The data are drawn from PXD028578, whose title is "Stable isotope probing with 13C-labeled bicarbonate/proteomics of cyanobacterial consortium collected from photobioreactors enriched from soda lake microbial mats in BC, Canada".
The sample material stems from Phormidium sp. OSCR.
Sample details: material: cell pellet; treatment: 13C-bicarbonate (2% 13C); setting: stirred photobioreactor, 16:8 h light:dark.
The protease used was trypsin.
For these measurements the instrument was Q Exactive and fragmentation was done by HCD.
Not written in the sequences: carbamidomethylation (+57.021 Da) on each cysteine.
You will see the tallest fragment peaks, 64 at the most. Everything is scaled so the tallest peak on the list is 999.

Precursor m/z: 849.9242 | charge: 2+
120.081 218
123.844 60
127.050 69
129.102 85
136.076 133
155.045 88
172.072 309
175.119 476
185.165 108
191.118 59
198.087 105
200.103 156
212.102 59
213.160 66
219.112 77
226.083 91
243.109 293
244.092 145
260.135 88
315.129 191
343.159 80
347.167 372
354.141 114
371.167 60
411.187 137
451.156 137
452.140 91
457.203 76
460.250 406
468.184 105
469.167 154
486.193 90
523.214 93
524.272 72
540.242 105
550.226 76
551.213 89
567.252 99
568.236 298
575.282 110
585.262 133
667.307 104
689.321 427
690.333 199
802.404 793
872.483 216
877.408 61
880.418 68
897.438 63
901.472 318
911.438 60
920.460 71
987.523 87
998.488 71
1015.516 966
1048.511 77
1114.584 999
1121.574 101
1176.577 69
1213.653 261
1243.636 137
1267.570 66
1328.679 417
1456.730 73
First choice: GNAQDVVNVINDIGDR
Confidence in the match: 99%
PTMs: none
Chemical formula: C69H115N23O27
Precursor error: +0.3 ppm
Bond coverage: 13 of 15
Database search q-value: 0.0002
Order taken from the database: G1-N2, G14-D15
Fragment annotation:
175.119 y(1)
347.167 y(3)
460.250 y(4)
575.282 y(5)
689.321 y(6)
802.404 y(7)
901.472 y(8)
1015.516 y(9)
1114.584 y(10)
1213.653 y(11)
1328.679 y(12)
1456.730 y(13)
172.072 b(2)
243.109 b(3)
371.167 b(4)
486.193 b(5)
585.262 b(6)
897.438 b(9)
998.488 y(9)-NH3
155.045 b(2)-NH3
226.083 b(3)-NH3
354.141 b(4)-NH3
468.184 b(5)-H2O
469.167 b(5)-NH3
567.252 b(6)-H2O
568.236 b(6)-NH3
667.307 b(7)-NH3
880.418 b(9)-NH3
185.165 internal VI-CO
200.103 internal AQ
213.160 internal VI
244.092 internal QD
315.129 internal AQD
343.159 internal QDV